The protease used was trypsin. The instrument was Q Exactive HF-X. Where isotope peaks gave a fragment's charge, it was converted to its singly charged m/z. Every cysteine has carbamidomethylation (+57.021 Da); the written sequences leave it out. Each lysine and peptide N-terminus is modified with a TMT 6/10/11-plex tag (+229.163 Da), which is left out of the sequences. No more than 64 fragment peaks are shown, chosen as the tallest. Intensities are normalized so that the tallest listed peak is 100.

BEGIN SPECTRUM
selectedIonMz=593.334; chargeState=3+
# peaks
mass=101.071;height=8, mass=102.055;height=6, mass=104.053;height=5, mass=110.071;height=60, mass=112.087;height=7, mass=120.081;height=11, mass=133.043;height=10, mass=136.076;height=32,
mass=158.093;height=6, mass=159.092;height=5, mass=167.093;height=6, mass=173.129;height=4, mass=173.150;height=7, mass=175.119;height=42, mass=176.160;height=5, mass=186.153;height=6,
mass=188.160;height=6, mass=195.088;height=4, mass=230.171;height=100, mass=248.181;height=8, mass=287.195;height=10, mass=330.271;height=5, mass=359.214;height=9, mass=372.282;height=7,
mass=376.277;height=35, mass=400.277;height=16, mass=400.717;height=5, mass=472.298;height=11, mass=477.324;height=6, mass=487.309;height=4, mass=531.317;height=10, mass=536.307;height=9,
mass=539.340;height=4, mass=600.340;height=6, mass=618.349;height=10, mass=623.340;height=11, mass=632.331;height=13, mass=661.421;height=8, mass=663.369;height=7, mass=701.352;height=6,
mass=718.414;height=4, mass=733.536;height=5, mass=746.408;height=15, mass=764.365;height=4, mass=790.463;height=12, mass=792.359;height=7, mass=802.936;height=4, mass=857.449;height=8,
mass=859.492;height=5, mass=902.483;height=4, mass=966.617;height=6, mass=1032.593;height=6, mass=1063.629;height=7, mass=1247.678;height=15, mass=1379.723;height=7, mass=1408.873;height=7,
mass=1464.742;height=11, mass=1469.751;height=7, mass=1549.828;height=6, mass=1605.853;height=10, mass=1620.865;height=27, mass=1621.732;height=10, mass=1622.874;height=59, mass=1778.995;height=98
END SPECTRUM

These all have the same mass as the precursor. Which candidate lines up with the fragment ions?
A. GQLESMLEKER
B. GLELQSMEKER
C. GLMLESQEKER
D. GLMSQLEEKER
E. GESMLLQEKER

D fits best. The matched b and y ions number 5 for A, 6 for B, 8 for C, 11 for D and 5 for E.

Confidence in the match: 99%
Annotated peaks:
| m/z | ion |
|---|---|
| 230.171 | tag ion |
| 175.119 | y1 |
| 400.277 | b2 |
| 1247.678 | y8 |
| 746.408 | b5 |
| 790.463 | y4 |
| 287.195 | b1 |
| 531.317 | b3 |
| 618.349 | b4 |
| 661.421 | y3 |
| 101.071 | imm(Q) |
| 372.282 | a2 |
| 112.087 | imm(R-17) |
| 102.055 | imm(E) |
| 158.093 | y1-17 |
| 1032.593 | y6 |
| 600.340 | b4-18 |
| 104.053 | imm(M) |
| 859.492 | b6 |
| 718.414 | a5 |
| 902.483 | y5-17 |